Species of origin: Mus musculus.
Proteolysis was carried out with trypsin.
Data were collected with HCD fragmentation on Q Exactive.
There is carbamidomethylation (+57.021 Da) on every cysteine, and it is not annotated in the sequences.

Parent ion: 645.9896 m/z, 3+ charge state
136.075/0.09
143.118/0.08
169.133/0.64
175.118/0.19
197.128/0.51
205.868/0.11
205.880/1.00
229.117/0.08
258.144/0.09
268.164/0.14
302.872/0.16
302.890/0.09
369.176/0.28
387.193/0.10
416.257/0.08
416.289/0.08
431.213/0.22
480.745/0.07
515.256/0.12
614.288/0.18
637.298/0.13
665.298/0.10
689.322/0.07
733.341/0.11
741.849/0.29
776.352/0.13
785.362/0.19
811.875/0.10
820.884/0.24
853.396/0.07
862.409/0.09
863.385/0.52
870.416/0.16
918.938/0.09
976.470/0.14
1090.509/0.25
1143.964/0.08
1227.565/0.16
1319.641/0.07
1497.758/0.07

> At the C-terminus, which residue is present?
Arginine (R).

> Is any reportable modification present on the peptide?
The answer is no.

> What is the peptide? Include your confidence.
VPVASPSAHNISSSSGAPDR - 99%

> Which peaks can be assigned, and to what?
- a2, 169.133
- y1, 175.118
- b2, 197.128
- VAS internal, 258.144
- PVA internal, 268.164
- y3, 387.193
- b10^2, 480.745
- y5, 515.256
- y12^2, 614.288
- y7, 689.322
- y15-NH3^2, 733.341
- y15^2, 741.849
- y8, 776.352
- y16^2, 785.362
- y17-H2O^2, 811.875
- y17^2, 820.884
- y9, 863.385
- y18^2, 870.416
- y19^2, 918.938
- y10, 976.470
- y11, 1090.509
- y12, 1227.565

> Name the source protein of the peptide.
Serine/threonine-protein kinase MARK2 (Mark2, Q05512), residues 562 to 581.